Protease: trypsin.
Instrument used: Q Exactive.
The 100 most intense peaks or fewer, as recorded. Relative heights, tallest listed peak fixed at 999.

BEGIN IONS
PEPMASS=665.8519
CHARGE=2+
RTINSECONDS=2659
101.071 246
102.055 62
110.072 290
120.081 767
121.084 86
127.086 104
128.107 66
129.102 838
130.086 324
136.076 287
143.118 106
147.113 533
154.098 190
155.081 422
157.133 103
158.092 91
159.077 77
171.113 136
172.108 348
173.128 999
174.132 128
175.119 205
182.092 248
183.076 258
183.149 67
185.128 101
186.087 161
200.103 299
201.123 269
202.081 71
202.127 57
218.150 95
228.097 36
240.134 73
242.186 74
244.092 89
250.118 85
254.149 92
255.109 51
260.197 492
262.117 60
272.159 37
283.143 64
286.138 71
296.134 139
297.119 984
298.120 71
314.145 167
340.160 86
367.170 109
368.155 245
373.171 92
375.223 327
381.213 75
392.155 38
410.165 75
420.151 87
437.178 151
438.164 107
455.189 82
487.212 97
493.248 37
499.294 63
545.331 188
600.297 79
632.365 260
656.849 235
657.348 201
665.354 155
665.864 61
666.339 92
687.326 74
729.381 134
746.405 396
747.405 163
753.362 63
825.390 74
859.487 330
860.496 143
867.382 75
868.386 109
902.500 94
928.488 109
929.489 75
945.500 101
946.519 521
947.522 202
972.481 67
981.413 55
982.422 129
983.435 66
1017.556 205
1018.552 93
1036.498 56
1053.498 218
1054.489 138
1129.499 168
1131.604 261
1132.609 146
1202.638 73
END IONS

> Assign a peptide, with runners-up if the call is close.
QANASLNSGIDLK - very high, 99%

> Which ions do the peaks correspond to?
101.071  a1
129.102  y1-H2O
130.086  y1-NH3
143.118  int(GI-CO)
147.113  y1
158.092  int(AN-CO)
159.077  int(AS)
171.113  int(GI)
172.108  a2
173.128  int(SL-CO)
174.132  int(SL-CO) 13C
182.092  b2-H2O
183.076  b2-NH3
186.087  int(AN)
200.103  b2
201.123  int(SL)
202.081  int(NS)
202.127  int(SL) 13C
242.186  y2-H2O
254.149  int(ASL-H2O)
260.197  y2
272.159  int(ASL)
286.138  int(GID)
296.134  b3-H2O
297.119  b3-NH3
298.120  b3-NH3 13C
314.145  b3
367.170  b4-H2O
368.155  b4-NH3
373.171  int(SGID)
375.223  y3
455.189  b5-NH3
545.331  y5
632.365  y6
656.849  precursor-H2O++
657.348  precursor-H2O++ 13C
729.381  y7-NH3
746.405  y7
747.405  y7 13C
825.390  b9-H2O
859.487  y8
860.496  y8 13C
946.519  y9
947.522  y9 13C
1017.556  y10
1018.552  y10 13C
1053.498  b11-H2O
1131.604  y11
1132.609  y11 13C
1202.638  y12